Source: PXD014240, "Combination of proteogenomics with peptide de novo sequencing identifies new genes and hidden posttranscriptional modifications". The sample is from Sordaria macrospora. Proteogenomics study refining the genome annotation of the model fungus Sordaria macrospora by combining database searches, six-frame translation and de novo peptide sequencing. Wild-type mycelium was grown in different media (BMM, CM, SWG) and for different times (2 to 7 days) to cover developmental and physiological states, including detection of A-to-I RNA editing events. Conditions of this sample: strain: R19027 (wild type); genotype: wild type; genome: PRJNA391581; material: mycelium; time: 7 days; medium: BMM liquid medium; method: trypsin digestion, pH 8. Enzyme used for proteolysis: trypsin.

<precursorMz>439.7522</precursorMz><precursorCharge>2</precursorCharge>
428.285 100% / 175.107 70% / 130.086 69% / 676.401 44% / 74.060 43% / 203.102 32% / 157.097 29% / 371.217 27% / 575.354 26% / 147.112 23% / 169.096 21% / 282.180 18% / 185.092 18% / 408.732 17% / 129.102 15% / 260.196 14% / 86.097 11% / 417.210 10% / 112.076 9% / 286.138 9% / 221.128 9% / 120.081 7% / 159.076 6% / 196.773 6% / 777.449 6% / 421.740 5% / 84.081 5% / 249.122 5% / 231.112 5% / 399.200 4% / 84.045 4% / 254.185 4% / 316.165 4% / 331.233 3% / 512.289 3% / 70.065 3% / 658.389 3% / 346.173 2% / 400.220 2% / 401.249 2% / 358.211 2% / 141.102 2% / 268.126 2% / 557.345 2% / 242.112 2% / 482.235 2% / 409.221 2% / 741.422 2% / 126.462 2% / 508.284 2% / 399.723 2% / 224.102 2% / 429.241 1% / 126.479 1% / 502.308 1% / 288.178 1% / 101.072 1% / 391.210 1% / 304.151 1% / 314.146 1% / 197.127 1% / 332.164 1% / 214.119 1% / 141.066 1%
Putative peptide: TTTFPAIK [firm, 99%]
Theoretical neutral mass: 877.4909 Da; Precursor mass error: -1.2 ppm; Matched intensity: 79%; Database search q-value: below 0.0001; Protein: sphingolipid C(9)-methyltransferase (SMACR_02133, A0A8S8ZW78); Residues: 38-45; Order not shown by the fragments: none
Identified fragments: 428.285 [y4], 175.107 [a2], 130.086 [y1-NH3], 676.401 [y6], 74.060 [a1], 203.102 [b2], 575.354 [y5], 147.112 [y1], 169.096 [internal PA], 282.180 [internal PAI], 185.092 [b2-H2O], 129.102 [y1-H2O], 260.196 [y2], 86.097 [immonium L/I], 417.210 [internal TFPA], 286.138 [b3-H2O], 221.128 [internal TF-CO], 120.081 [immonium F], 777.449 [y7], 84.081 [immonium K-NH3], 249.122 [internal TF], 231.112 [internal TF-H2O], 316.165 [internal FPA], 331.233 [y3], 70.065 [immonium P], 658.389 [y6-H2O], 346.173 [internal TFP], 141.102 [internal PA-CO], 288.178 [y5++], 304.151 [b3]